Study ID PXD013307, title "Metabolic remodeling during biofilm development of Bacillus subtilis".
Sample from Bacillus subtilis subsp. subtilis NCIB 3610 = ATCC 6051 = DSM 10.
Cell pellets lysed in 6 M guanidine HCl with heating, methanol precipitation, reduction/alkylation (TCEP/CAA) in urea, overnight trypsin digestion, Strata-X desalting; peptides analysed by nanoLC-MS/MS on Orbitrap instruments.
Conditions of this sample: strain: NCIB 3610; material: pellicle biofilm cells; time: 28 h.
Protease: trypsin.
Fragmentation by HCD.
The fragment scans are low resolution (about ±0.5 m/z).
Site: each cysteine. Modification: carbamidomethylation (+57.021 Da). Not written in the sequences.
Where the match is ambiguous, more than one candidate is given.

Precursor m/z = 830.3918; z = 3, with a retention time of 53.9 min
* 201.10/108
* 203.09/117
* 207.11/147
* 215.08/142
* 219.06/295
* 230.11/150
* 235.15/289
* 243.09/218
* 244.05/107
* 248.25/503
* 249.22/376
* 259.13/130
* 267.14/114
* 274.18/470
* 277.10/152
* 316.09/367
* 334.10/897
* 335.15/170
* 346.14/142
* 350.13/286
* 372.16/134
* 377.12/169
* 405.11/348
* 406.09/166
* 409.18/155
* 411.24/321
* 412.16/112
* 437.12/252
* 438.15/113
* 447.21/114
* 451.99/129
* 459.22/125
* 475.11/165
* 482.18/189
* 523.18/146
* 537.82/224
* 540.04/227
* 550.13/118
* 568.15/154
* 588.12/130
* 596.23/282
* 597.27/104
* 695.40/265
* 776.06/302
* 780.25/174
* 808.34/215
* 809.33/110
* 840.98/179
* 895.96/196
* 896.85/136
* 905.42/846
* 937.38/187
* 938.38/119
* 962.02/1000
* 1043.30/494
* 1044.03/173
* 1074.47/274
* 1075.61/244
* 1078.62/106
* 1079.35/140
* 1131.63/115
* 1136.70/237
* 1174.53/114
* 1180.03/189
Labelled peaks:
- 201.10: b2-H2O
- 219.06: b2
- 230.11: y2-H2O
- 248.25: y2
- 316.09: b3-H2O
- 334.10: b3
- 377.12: a4
- 405.11: b4
- 411.24: y3
- 412.16: y3 M+1
- 482.18: y4
- 537.82: y9(2+)
- 568.15: b5
- 596.23: y5
- 597.27: y5 M+1
- 695.40: y6
- 776.06: y13(2+)
- 808.34: y7
- 809.33: y7 M+1
- 905.42: y15(2+)
- 937.38: y8
- 938.38: y8 M+1
- 1043.30: y17(2+)
- 1074.47: y9
- 1078.62: y18(2+)
- 1180.03: y20(2+)
Match: MSDAYIEESFLEHELVNAYTK
How sure: 99%
Mods: none; Calculated mass: 2488.1468 Da; Share of listed intensity explained: 49%; Bonds covered: 15 of 20; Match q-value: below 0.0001; Protein match: Toxin YokI (yokI, O31998); Location: 90-110; Measured neutral mass: 2488.154 Da